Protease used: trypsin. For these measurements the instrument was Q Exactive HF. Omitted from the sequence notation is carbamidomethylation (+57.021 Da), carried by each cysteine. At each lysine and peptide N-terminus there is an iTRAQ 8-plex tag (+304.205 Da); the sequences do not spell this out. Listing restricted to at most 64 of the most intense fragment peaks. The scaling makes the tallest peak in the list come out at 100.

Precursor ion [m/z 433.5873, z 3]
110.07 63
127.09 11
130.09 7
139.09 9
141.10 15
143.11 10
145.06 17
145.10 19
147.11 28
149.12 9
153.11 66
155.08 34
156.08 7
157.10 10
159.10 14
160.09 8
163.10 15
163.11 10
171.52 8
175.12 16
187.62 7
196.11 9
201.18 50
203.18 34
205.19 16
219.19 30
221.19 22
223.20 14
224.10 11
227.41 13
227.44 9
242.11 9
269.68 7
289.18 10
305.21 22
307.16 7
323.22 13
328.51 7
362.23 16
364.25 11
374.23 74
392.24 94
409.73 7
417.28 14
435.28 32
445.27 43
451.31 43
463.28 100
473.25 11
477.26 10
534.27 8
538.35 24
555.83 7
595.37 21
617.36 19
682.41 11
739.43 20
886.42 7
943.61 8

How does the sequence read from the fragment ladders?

The precursor appears at m/z 433.5873 with charge 3+; its neutral mass is 1297.740 Da.

y series read C-terminus first; origin at water plus a proton (19.018):
y1 451.31: +432.29 = K(+304.21)
y2 538.35: +87.04 = S
y3 595.37: +57.02 = G
y4 682.41: +87.04 = S
y5 739.43: +57.02 = G
Delta (MH+ - last y): 559.32 = a gap, left open

Beginning at a proton (1.007), read the b ions from the N-terminus:
b1 392.24: +391.23 = S with the terminal +304.21
b2 463.28: +71.04 = A
b4 617.36: +154.08 = a mass that would fit G + P

The complement of y 739.43 lies 97.04 from b 463.28: P

The matching sequence is SAPGSGSK, which has a calculated mass of 1297.745 Da.

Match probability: 0.99
Fragment assignments:
- int PGS, 242.11
- y2++, 269.68
- y3-H2O++, 289.18
- tag ion, 305.21
- a1, 364.25
- b1, 392.24
- y6-H2O++, 409.73
- a2, 435.28
- b2-H2O, 445.27
- y1, 451.31
- b2, 463.28
- y2, 538.35
- y3, 595.37
- b4, 617.36
- y4, 682.41
- y5, 739.43